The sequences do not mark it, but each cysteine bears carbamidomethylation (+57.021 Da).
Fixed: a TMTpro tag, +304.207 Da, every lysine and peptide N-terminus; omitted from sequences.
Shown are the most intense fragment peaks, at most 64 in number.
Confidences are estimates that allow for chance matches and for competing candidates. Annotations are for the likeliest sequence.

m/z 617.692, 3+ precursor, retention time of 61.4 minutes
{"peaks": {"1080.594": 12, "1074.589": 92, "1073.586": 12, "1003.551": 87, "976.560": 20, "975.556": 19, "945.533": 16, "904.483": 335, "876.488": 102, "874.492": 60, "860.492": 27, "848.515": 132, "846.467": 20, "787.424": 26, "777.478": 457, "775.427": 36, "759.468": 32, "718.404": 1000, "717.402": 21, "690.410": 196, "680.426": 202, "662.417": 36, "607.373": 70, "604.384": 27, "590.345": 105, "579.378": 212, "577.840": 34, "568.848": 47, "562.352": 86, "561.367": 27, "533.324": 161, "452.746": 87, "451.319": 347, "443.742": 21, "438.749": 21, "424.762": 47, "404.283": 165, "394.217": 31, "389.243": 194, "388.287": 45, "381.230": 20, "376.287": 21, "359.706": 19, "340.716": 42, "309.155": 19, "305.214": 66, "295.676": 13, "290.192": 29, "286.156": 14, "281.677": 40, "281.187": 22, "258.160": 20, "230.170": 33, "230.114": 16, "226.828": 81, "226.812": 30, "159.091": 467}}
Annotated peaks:
| m/z | ion |
|---|---|
| 451.319 | y1+ +K |
| 579.378 | y2+ +Q |
| 290.192 | y2++ |
| 680.426 | y3+ +T |
| 340.716 | y3++ |
| 777.478 | y4+ +P |
| 389.243 | y4++ |
| 848.515 | y5+ +A |
| 424.762 | y5++ |
| 404.283 | b1+ +V |
| 533.324 | b2+ +E |
| 590.345 | b3+ +G |
| 718.404 | b4+ +Q |
| 904.483 | b5+ +W |
| 1003.551 | b6+ +V |
| 1074.589 | b7+ +A |
| 561.367 | y2-H2O+ |
| 281.677 | y2-NH3++ |
| 662.417 | y3-H2O+ |
| 759.468 | y4-H2O+ |
| 376.287 | a1+ |
| 562.352 | a3+ |
| 690.410 | a4+ |
| 876.488 | a5+ |
| 975.556 | a6+ |
| 230.114 | int. TQ |
| 258.160 | int. WV-CO |
| 286.156 | int. WV |
| 159.091 | imm W |
| 305.214 | whole tag |
| 976.560 | a6+ iso1 |
Ranking:
1) VEGQWVAPTQK	confident
Modified residues: only the fixed ones
Formula: C72[13C]14H137N17[15N]4O23
Calculated mass: 1850.0547 Da
Share of listed intensity explained: 85%
Bonds covered: 10 of 10
Stretches of unproven order: none

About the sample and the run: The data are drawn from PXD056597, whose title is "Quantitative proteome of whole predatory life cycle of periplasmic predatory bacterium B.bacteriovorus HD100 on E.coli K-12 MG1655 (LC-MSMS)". Sampled organism(s): Bdellovibrio bacteriovorus HD100. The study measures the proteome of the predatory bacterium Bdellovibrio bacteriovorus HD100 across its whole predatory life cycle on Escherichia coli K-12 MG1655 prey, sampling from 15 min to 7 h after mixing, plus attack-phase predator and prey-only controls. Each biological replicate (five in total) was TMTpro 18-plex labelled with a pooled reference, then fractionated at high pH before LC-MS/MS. Sample details: strain: HD100 and K-12 MG1655; material: cell pellet; genotype: wild type; medium: Ca/HEPES buffer. Digestion of the proteins employed trypsin. Measurements were performed with Orbitrap Fusion Lumos as the instrument.